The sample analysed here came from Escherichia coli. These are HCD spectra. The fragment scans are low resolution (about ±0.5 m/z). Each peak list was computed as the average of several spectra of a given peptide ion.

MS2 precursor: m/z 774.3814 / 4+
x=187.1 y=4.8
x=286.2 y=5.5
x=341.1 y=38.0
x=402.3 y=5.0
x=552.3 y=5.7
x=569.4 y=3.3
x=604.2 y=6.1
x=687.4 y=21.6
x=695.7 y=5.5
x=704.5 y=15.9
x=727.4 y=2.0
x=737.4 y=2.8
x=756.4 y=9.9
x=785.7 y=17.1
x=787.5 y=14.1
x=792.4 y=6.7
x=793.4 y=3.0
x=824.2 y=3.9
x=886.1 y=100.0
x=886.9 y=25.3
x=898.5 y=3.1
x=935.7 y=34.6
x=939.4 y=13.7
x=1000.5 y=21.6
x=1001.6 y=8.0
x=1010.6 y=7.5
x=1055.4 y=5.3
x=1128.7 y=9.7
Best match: VDTIEDHIMHSEYAEVPQDVVDAVLAAK
Probability: 0.90
Other contenders: -
Modified residues: none; Molecular formula: C135H212N34O47S; Calculated monoisotopic mass: 3093.4965 Da; Intensity explained: 65%; Cleavages seen: 9 of 27
Fragment assignments:
886.1 → b15++
935.7 → b16++
687.4 → y7
1000.5 → y10
785.7 → b13++
704.5 → b12++
756.4 → y21-H2O+++
1128.7 → y11
1001.6 → y10 13C
792.4 → b7-H2O
402.3 → y4
187.1 → a2
793.4 → b7-H2O 13C
727.4 → y14++